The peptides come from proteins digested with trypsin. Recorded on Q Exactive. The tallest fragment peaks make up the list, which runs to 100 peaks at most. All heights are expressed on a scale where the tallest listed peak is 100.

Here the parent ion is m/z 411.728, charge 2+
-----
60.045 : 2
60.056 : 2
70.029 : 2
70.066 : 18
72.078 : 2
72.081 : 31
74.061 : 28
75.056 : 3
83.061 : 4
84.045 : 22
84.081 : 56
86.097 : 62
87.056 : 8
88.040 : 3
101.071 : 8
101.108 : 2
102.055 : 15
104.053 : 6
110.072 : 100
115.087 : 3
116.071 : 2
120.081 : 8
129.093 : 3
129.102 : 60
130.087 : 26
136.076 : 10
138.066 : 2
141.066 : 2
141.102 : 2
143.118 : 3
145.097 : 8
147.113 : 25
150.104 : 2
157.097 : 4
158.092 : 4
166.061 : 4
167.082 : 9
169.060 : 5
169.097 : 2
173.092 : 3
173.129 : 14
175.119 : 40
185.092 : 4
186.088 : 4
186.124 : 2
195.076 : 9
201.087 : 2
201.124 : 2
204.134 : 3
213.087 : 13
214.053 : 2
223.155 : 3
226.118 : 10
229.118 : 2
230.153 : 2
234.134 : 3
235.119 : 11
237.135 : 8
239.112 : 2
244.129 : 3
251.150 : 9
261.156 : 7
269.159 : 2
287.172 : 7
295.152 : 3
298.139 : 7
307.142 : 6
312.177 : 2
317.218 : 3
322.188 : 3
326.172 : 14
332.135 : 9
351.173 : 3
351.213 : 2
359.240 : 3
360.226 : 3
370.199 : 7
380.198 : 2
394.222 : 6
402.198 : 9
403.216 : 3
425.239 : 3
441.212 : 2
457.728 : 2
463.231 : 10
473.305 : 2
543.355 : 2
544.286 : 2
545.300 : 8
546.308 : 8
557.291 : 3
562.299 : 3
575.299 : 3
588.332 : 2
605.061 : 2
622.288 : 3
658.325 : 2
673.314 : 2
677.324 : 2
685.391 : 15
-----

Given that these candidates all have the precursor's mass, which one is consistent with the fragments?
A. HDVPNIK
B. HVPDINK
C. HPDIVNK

C (HPDIVNK). How many b and y ions does each candidate match? 2 for A, 5 for B and 9 for C.

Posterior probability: 0.99
Labelled peaks: y1 +K at 147.113, y2 +N at 261.156, y3 +V at 360.226, y4 +I at 473.305, y5 +D at 588.332, y6 +P at 685.391, b2 +HP at 235.119, b4 +DI at 463.231, b5 +V at 562.299, y1-H2O at 129.102, y1-NH3 at 130.087, y2-NH3 at 244.129, b3-H2O at 332.135, b5-H2O at 544.286, b6-H2O at 658.325, parent-NH3++ at 403.216, PDI internal at 326.172, PDIV internal at 425.239, imm. P at 70.066, imm. V at 72.081, imm. K-NH3 at 84.081, imm. L/I at 86.097, imm. N at 87.056, imm. D at 88.040, imm. K at 101.108, imm. H at 110.072